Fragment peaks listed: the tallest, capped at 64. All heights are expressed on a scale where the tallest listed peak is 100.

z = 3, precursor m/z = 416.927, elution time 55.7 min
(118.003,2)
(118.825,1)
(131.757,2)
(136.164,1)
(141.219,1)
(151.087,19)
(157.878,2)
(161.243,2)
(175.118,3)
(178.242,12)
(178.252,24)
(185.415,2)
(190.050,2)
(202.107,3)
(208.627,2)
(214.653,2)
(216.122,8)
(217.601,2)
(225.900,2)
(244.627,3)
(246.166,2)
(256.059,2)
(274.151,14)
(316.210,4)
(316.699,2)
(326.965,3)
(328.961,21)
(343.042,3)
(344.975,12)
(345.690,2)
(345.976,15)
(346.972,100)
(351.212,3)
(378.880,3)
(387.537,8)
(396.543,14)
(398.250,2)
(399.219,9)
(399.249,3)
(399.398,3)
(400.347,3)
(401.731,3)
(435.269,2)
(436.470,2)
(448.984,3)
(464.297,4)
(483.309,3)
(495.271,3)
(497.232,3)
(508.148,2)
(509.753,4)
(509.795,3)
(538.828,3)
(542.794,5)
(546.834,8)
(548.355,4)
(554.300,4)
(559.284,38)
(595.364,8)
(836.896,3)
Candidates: {"RQLFRILFR": "90%"}
Modifications: none | Theoretical neutral mass: 1247.7615 Da | Matched intensity: 6% | Measured neutral mass: 1247.759 Da
Annotation: 175.12 [y1], 351.21 [b5^2], 398.25 [b3], 435.27 [y3], 464.30 [b7^2], 546.83 [y8^2], 548.36 [y4]

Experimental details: This one is from Homo sapiens. Conditions of this sample: material: CD34-enriched hematopoietic progenitor cells from mobilized blood; clinical group: benign (no hematological malignancy); extract: HLA class I peptides (W6/32 immunoaffinity); method: nano-LC-MS/MS, Orbitrap Fusion Lumos, CID, positive. A protease was not used on the sample before the peptides were measured. Fragmentation was done with CID.